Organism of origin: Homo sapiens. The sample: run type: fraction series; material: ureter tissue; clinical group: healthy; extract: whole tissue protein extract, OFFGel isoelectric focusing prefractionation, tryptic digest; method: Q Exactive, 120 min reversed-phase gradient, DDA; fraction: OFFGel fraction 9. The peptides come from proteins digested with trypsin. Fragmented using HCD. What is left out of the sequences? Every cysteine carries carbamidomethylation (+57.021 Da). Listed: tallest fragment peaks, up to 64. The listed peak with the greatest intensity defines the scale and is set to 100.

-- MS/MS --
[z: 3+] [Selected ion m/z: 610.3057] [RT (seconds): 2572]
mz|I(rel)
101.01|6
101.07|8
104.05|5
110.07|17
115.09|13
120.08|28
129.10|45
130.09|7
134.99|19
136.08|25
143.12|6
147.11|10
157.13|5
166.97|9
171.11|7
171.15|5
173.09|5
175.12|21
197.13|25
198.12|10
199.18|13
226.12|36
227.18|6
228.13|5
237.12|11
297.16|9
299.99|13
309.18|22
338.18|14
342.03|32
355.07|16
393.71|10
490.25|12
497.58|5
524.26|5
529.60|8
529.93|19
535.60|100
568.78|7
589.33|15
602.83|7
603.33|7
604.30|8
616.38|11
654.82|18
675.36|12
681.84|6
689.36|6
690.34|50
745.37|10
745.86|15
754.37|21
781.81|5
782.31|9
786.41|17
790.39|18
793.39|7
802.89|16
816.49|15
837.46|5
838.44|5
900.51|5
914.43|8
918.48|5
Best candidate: (pyro)-QIPQATASMKDGKWER
Confidence in the match: 99%
Modified residues: cyclisation to pyroglutamate on the N-terminus
Monoisotopic mass: 1827.8938 Da
From protein: D-3-phosphoglycerate dehydrogenase (PHGDH, O43175)
Protein positions: 120-135
Species: Homo sapiens
Residues the ladder does not order: Q1-I2, S8-M9, G12-E15
Fragment annotation: imm Q 101.07; imm M 104.05; y(1) 175.12; a(2) 197.13; int(PQA) 297.16; y(5) 2+ 338.18; y(14) 3+ 535.60; y(9) 2+ 568.78; y(10) 2+ 604.30; y(11) 2+ 654.82; y(5) 675.36; y(12) 2+ 690.34; y(13)-H2O 2+ 745.37; y(13)-NH3 2+ 745.86; y(13) 2+ 754.37; y(6) 790.39; y(14) 2+ 802.89; y(7) 918.48